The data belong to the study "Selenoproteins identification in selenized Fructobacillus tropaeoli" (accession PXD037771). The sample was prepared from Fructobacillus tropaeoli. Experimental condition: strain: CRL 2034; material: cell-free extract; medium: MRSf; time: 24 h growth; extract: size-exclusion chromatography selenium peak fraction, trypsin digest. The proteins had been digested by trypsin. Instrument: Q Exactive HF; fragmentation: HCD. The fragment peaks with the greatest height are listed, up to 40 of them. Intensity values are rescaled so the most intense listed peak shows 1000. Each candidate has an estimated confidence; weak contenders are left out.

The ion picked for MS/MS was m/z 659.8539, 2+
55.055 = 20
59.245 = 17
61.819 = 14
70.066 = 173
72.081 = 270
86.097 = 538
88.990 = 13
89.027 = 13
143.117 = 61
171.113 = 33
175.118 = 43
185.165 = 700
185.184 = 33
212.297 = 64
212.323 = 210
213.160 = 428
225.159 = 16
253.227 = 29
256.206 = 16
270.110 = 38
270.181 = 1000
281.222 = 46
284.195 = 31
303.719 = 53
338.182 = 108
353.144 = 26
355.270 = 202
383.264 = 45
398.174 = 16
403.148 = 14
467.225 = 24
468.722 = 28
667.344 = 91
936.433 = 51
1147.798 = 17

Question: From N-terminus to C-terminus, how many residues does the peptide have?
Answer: Residue count: 12.

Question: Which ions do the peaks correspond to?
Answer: 175.118 is y(1), 338.182 is y(2), 467.225 is y(3), 667.344 is y(5), 936.433 is y(8), 468.722 is y(8)^2, 213.160 is b(2), 270.181 is b(3), 383.264 is b(4), 185.165 is a(2), 355.270 is a(4), 143.117 is IG-28 internal, 171.113 is IG internal, 270.110 is PGD internal, 284.195 is IGL internal, 70.066 is imm(P), 72.081 is imm(V), 86.097 is imm(L/I)

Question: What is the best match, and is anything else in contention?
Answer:
  VIGLPGDTVEYR, 99%

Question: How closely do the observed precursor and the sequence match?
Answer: +0.3 ppm, based on a calculated m/z of 659.8537.

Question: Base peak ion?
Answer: For m/z 270.181, the assignment is b(3): the first 3 residues (VIG), charge 1+.

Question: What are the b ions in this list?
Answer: b2, b3 and b4.

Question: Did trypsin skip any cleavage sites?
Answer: Count: 0.